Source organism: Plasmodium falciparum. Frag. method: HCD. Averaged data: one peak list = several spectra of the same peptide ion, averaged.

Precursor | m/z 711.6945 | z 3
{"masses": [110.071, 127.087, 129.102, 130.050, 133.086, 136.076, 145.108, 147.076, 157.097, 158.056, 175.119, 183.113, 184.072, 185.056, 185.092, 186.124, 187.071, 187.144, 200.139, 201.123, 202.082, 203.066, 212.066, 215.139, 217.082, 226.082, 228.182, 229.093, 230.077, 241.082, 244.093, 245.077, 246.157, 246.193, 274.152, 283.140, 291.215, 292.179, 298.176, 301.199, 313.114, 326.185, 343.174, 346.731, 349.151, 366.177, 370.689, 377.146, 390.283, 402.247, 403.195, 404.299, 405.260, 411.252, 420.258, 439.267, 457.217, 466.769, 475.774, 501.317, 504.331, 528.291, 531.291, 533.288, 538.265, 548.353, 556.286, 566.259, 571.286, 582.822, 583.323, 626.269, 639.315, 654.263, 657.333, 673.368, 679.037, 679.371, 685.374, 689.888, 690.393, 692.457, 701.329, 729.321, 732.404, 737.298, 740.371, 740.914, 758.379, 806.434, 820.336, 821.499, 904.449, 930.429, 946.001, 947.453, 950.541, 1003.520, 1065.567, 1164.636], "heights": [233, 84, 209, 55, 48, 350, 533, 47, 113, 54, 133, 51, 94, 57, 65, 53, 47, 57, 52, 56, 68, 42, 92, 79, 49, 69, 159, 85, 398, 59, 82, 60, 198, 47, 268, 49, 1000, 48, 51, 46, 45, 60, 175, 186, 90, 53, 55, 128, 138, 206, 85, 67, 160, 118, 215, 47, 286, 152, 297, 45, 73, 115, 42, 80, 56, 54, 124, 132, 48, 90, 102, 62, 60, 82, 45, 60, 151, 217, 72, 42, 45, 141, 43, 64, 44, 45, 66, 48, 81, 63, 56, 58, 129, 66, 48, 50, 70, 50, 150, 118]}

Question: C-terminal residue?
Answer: The residue is lysine (K).

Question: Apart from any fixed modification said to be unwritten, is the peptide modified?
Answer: Yes. What should be reported: an iTRAQ 4-plex tag on the N-terminus, phosphorylation on S2, an iTRAQ 4-plex tag on K12 and an iTRAQ 4-plex tag on K14.

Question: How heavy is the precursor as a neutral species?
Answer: 2132.062 Da. Working: subtract the proton mass 1.00728 from the m/z, then multiply by 3.

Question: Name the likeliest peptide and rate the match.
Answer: [+144.1021]-ES[+79.9663]NVTTIVDEEK[+144.1021]EK[+144.1021]
Estimated probability: 99%

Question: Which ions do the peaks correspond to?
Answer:
145.108  whole tag
183.113  internal VT-H2O
187.144  internal TI-CO
201.123  internal VT
215.139  internal TI
217.082  internal DE-CO
245.077  internal DE
246.157  a(1)
274.152  b(1)
291.215  y(1)
343.174  b(2)-H3PO4
346.731  y(3)²⁺
402.247  y(2)-H2O
411.252  y(4)²⁺
420.258  y(2)
457.217  b(3)-H3PO4
466.769  y(5)-H2O²⁺
475.774  y(5)²⁺
531.291  internal EEK[+144.1021]
533.288  y(6)²⁺
556.286  b(4)-H3PO4
582.822  y(7)²⁺
583.323  y(7)²⁺ 13C
626.269  a(4)
654.263  b(4)
657.333  b(5)-H3PO4
679.037  parent-H3PO4³⁺
679.371  parent-H3PO4³⁺ 13C
689.888  y(9)²⁺
690.393  y(9)²⁺ 13C
692.457  y(3)
737.298  b(5)-H2O
758.379  b(6)-H3PO4
821.499  y(4)
950.541  y(5)
1065.567  y(6)
1164.636  y(7)

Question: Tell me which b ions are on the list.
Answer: b1 and b4.

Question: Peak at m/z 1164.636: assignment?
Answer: The signal at m/z 1164.636 is annotated y(7): the last 7 residues (VDEEKEK), charge 1+.

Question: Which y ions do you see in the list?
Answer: y1, y2, y3, y4, y5, y6, y7 and y9.